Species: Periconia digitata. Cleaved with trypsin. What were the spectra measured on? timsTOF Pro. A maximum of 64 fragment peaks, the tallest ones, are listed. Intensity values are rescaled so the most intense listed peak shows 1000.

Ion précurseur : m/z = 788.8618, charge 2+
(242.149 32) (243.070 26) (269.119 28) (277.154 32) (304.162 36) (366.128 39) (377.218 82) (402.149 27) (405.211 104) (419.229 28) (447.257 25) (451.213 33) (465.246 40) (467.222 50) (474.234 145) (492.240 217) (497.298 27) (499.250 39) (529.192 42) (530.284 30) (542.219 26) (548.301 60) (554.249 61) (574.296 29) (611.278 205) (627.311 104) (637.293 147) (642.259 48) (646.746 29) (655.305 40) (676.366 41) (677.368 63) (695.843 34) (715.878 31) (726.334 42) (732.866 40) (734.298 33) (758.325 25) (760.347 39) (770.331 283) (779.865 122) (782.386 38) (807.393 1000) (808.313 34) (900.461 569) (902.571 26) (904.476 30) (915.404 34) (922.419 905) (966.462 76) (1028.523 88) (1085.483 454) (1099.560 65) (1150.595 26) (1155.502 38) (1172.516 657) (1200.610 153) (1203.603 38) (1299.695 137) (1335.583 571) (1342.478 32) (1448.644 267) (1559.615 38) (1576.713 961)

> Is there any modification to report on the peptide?
None.

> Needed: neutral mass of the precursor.
(m/z − 1.00728) × 2 = 1575.709 Da.

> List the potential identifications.
1) GALYSYDPVGSYER | 99%

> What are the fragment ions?
b_3 at 242.149 | y_2 at 304.162 | internal SYD at 366.128 | a_4 at 377.218 | b_4 at 405.211 | y_3 at 467.222 | b_5-18 at 474.234 | b_5 at 492.240 | internal YSYD at 529.192 | y_4 at 554.249 | y_5 at 611.278 | a_6 at 627.311 | b_6-18 at 637.293 | b_6 at 655.305 | y_13^2 at 760.347 | b_7 at 770.331 | p-18^2 at 779.865 | y_7 at 807.393 | y_8 at 922.419 | b_9 at 966.462 | y_9 at 1085.483 | y_10-17 at 1155.502 | y_10 at 1172.516 | y_11 at 1335.583 | y_12 at 1448.644 | p at 1576.713
Probable co-eluting peptide: LYVTAQPLDEEVAK/2 at m/z 788.41, with b_2 at 277.154 | b_5 at 548.301 | b_6 at 676.366 | y_8 at 900.461 | y_9 at 1028.523 | y_10 at 1099.560 | y_11 at 1200.610